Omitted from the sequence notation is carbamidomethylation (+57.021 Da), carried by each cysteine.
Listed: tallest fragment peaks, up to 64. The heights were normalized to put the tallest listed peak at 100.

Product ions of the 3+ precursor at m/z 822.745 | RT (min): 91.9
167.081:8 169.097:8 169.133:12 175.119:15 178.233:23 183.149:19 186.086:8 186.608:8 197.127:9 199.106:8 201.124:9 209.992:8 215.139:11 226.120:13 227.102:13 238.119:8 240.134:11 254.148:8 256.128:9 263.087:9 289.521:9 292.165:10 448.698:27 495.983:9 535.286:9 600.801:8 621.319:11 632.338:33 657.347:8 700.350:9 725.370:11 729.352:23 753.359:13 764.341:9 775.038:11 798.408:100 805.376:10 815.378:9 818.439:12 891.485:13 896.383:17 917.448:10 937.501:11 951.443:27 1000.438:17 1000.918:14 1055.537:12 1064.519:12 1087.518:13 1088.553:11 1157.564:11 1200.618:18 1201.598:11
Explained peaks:
m/z 175.119: y1
m/z 535.286: y5
m/z 632.338: y6
m/z 896.383: y8
m/z 448.698: y8^2
m/z 1087.518: b10
m/z 1200.618: b11
m/z 600.801: b11^2
m/z 657.347: b12^2
m/z 798.408: y8-H3PO4
m/z 1055.537: y11-H3PO4
m/z 917.448: y17-NH3^2
Best match: TSNALEKDLDLLASVPS(ph)PSSVSR
Posterior probability: 90%
Monoisotopic mass: 2465.2051 Da | Explained intensity: 36% | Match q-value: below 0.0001 | Organism: Mus musculus | Order taken from the database: T1-D10, A13-V15, P16-S17, S19-S22

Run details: Sample species: Mus musculus. Conditions of this sample: strain: C57; material: sensorimotor cortex homogenate; treatment: alpha-synuclein preformed fibrils; time: 3 months post-injection; extract: phosphopeptide enrichment (PolyMAC). Enzymatic digestion was performed using trypsin. Fragmentation was carried out by HCD, with Orbitrap Fusion Lumos as the instrument.